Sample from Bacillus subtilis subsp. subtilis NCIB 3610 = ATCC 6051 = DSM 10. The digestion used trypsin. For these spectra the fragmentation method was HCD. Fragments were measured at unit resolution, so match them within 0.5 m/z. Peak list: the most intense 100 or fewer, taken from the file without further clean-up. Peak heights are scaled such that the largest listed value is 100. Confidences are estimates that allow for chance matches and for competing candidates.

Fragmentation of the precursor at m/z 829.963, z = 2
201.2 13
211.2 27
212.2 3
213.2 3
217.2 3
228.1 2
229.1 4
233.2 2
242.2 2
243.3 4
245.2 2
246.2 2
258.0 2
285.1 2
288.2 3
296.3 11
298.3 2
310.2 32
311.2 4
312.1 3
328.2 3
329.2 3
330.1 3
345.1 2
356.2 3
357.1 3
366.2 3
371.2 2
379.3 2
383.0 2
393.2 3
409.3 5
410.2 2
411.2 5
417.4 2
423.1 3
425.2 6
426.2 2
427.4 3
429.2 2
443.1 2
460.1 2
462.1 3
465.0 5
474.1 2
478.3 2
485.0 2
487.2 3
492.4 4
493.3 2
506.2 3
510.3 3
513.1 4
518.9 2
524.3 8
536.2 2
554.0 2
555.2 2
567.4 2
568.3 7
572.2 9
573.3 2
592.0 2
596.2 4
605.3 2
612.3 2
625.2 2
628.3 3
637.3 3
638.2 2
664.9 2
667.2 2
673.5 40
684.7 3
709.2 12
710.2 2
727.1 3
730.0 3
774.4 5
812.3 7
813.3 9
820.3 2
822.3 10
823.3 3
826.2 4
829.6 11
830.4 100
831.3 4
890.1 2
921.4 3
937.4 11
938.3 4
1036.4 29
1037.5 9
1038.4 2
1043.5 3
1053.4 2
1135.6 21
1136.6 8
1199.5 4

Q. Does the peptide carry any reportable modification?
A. None to report.

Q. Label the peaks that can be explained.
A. 310.2 y2; 425.2 y3; 572.2 y4; 709.2 y5; 822.3 y6; 937.4 y7; 1036.4 y8; 1135.6 y9; 568.3 y9++; 673.5 y11++; 730.0 y12++; 201.2 b2; 411.2 b4; 524.3 b5; 296.3 b3-H2O; 393.2 b4-H2O; 506.2 b5-H2O; 605.3 b6-H2O; 426.2 y3 M+1; 573.3 y4 M+1; 710.2 y5 M+1; 823.3 y6 M+1; 938.3 y7 M+1; 1037.5 y8 M+1; 1136.6 y9 M+1

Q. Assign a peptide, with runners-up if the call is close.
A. ISIPLVVDIHFDYK
How sure: 0.99
Not ruled out: n/a

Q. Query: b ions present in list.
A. b2, b4 and b5.

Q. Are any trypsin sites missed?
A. Count: 0.

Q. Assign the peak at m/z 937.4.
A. The ion y7 gives the peak at m/z 937.4; it corresponds to the last 7 residues (DIHFDYK), charge 1+.

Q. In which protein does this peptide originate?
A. 4-hydroxy-3-methylbut-2-en-1-yl diphosphate synthase (flavodoxin) (ispG, P54482), residues 79 to 92.